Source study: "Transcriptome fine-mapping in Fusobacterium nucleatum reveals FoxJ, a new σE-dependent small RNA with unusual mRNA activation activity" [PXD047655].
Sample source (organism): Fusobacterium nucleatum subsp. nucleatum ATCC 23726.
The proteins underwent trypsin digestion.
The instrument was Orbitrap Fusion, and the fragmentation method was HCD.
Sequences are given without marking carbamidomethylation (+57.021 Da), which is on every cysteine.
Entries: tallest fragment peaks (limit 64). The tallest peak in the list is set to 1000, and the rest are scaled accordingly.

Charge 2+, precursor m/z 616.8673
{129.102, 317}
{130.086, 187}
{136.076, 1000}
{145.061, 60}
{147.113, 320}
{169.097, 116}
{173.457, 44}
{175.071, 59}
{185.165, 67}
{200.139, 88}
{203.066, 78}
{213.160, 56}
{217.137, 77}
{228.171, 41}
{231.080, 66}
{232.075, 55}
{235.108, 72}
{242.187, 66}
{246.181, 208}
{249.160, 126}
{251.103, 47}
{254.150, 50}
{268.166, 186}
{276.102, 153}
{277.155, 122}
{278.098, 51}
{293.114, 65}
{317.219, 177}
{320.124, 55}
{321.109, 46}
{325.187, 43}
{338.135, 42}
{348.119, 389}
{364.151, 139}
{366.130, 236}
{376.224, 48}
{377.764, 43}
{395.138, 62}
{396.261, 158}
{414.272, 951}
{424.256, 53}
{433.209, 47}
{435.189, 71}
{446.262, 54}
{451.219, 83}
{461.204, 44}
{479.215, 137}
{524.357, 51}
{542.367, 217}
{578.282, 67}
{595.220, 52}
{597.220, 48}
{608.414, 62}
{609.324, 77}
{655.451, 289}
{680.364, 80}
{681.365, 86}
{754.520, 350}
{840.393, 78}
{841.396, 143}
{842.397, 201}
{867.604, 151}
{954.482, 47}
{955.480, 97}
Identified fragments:
- 147.113: y1
- 246.181: y2
- 317.219: y3
- 414.272: y4
- 542.367: y5
- 655.451: y6
- 754.520: y7
- 377.764: y7(2+)
- 867.604: y8
- 203.066: b2
- 366.130: b3
- 479.215: b4
- 578.282: b5
- 129.102: y1-18
- 130.086: y1-17
- 228.171: y2-18
- 396.261: y4-18
- 348.119: b3-18
- 461.204: b4-18
- 175.071: a2
- 338.135: a3
- 451.219: a4
- 169.097: internal PA
- 185.165: internal LV-28
- 213.160: internal LV
- 242.187: internal IK
- 249.160: internal YL-28
- 251.103: internal SY
- 268.166: internal PAV
- 277.155: internal YL
- 376.224: internal YLV
- 136.076: immonium Y
Interpretation: N[Deamidated]SYLVIKPAVK
ID confidence: 99%
Modified residues: deamidation on N1; Chemical formula: C58H97N13O16; Calculated monoisotopic mass: 1231.7176 Da; Bond coverage: 9 of 10; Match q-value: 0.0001; Source protein: Large ribosomal subunit protein uL3 (rplC, Q8RIF5); Protein positions: 197-207; Species: Fusobacterium nucleatum; Precursor neutral mass: 1231.720 Da; Residues whose order the peaks leave open: N1-S2